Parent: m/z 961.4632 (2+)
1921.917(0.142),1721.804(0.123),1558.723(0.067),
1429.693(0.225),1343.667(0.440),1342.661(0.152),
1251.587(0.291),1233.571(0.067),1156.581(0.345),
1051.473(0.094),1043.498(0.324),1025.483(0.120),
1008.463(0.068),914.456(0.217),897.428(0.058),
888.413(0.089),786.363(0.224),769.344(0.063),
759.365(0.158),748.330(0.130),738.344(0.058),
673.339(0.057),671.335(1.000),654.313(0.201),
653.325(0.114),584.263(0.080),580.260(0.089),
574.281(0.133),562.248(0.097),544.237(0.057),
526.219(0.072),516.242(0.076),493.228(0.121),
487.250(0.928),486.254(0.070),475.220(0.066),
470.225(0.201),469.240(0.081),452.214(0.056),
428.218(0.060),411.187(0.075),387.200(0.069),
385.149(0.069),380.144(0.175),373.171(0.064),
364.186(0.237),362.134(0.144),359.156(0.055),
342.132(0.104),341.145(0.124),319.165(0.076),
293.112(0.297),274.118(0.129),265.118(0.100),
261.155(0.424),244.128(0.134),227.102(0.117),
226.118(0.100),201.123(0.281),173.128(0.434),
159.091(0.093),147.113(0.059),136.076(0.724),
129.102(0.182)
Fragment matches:
129.10	y1-H2O
136.08	imm. Y
147.11	y1
159.09	imm. W
173.13	a2
201.12	b2
227.10	internal PE
244.13	y2-NH3
261.16	y2
265.12	internal YE-CO
274.12	internal SW
293.11	internal YE
341.15	internal PEN
362.13	internal YES-H2O
364.19	b3
373.17	y3-NH3
380.14	internal YES
387.20	internal SWL
411.19	internal PSPE
469.24	y4-H2O
470.23	y4-NH3
475.22	b4-H2O
486.25	internal LEKD
487.25	y4
493.23	b4
516.24	internal ESWL
562.25	b5-H2O
574.28	y5
580.26	b5
653.33	y6-H2O
654.31	y6-NH3
671.34	y6
748.33	b6-H2O
786.36	y7
888.41	b15++
897.43	y8-NH3
914.46	y8
1008.46	b8
1025.48	y9-H2O
1043.50	y9
1156.58	y10
1233.57	b10-H2O
1251.59	b10
1342.66	y11
1429.69	y12
1558.72	y13
1721.80	y14
1921.92	precursor
Interpretation: SLYESWLEKDPSPENK [99%]
PTMs: none
Chemical formula: C86H128N20O30
Calculated mass: 1920.9105 Da
Mass error: +0.7 ppm
Matched intensity: 86%
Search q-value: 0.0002
Residues the ladder does not order: S1-L2, P13-E14

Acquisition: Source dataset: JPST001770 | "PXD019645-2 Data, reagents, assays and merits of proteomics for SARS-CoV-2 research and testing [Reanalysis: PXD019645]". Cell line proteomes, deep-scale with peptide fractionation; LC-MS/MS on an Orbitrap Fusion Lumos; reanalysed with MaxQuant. Proteolysis was carried out with trypsin. The data come from Orbitrap Fusion Lumos.